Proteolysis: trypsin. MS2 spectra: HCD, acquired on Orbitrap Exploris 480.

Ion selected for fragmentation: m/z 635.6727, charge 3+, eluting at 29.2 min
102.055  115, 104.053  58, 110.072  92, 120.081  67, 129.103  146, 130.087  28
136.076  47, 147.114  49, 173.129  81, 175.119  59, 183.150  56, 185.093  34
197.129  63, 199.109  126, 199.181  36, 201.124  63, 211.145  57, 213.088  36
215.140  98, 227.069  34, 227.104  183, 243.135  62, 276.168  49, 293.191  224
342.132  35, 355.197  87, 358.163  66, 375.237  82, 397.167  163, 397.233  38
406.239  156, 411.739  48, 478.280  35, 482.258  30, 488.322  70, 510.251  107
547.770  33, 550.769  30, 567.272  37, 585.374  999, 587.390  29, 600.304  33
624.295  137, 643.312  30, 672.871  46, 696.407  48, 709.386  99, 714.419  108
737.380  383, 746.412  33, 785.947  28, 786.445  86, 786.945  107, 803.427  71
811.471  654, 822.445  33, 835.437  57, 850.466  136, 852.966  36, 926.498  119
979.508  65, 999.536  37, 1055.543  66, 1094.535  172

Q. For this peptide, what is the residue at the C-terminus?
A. R, that is, arginine.

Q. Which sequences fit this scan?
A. {"MQHIGGILEDPEPLVTR": 0.99}

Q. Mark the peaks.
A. 102.06 (Imm-E), 104.05 (Imm-M), 110.07 (Imm-H), 173.13 (internal-VT-CO), 175.12 (y1), 183.15 (internal-PL-CO), 185.09 (internal-DP-CO), 199.11 (internal-PE-CO), 201.12 (internal-VT), 211.15 (internal-PL), 213.09 (internal-DP), 215.14 (internal-LE-CO), 227.10 (internal-PE), 243.14 (internal-LE), 276.17 (y2), 293.19 (y5++), 342.13 (internal-EDP), 358.16 (internal-LED), 375.24 (y3), 397.17 (b3), 397.23 (y7-H2O++), 406.24 (y7++), 482.26 (a4), 488.32 (y4), 510.25 (b4), 547.77 (b10++), 567.27 (b5), 585.37 (y5), 624.30 (b6), 696.41 (y6-H2O), 709.39 (a7), 714.42 (y6), 737.38 (b7), 746.41 (y14-NH3++), 811.47 (y7), 850.47 (b8), 926.50 (y8), 979.51 (b9), 1055.54 (y9), 1094.54 (b10)

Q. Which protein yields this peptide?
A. Glycosyl transferase, group 2 family protein (DVU_2354, Q729J6, Nitratidesulfovibrio vulgaris), residues 366 to 382.

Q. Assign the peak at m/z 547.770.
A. Identity of m/z 547.770: b10++ - the first 10 residues (MQHIGGILED), charge 2+.